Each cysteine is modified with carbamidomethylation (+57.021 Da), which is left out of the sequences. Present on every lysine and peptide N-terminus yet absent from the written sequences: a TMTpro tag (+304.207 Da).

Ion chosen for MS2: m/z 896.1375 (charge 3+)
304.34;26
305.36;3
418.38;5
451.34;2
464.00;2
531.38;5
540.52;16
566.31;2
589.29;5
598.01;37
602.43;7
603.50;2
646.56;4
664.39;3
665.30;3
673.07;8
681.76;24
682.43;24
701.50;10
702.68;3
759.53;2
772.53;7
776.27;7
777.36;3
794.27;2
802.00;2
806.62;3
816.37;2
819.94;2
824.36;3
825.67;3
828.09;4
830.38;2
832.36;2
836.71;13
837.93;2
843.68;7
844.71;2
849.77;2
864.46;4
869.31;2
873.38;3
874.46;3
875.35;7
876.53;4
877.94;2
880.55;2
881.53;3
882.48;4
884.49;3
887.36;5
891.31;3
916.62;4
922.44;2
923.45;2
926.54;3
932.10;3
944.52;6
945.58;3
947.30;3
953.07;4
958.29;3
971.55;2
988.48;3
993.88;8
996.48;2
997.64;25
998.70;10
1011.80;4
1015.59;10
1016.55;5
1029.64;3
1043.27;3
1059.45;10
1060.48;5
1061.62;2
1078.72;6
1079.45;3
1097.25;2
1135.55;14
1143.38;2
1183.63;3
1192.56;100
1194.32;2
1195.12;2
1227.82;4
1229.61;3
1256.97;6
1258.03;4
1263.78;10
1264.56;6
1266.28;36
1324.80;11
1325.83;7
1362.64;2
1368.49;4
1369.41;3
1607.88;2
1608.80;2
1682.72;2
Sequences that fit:
1. LLAVAATAPPDAPN(deam)REEVFDER (0.99)
Modified residues: deamidation on N14
Monoisotopic mass: 2685.3935 Da
Precursor error: -1.0 ppm
Share of listed intensity explained: 59%
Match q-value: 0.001
Protein match: Vinculin (VCL, P18206)
Measured neutral mass: 2685.391 Da
Order taken from the database: T7-A8, P9-D11, A12-P13, F19-D20, E21-R22
Fragment annotation: 1192.56 b20^2+; 598.01 y9^2+; 304.34 y2; 997.64 b8-H2O; 681.76 y11^2+; 540.52 y8^2+; 1135.55 y21^2+; 836.71 y14^2+; 1324.80 b11; 701.50 b4; 998.70 b8-H2O isotope; 1015.59 b8; 993.88 y18^2+; 673.07 y11-H2O^2+; 843.68 b6; 602.43 b3; 1325.83 b11 isotope; 772.53 b5; 1078.72 y20^2+; 418.38 b1; 531.38 b2; 1016.55 b8 isotope; 882.48 b15^2+; 1079.45 y8; 665.30 y5; 702.68 b4 isotope; 923.45 y7; 922.44 y16^2+; 844.71 b6 isotope; 603.50 b3 isotope; 1608.80 b14 isotope; 566.31 y4; 1607.88 b14; 1362.64 y11

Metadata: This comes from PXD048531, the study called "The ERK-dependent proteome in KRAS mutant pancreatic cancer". The sample originates from Homo sapiens. The sample: material: cultured cells; health: pancreatic ductal adenocarcinoma (KRAS mutant); extract: total peptides (global proteome); multiplexed conditions: SCH772984 1 uM vs vehicle (DMSO), 1 h and 24 h; fraction: 16. The sample was digested using trypsin. The fragmentation method was CID, and the measurements were made on Orbitrap Fusion Lumos. Fragment tolerance: 0.5 m/z.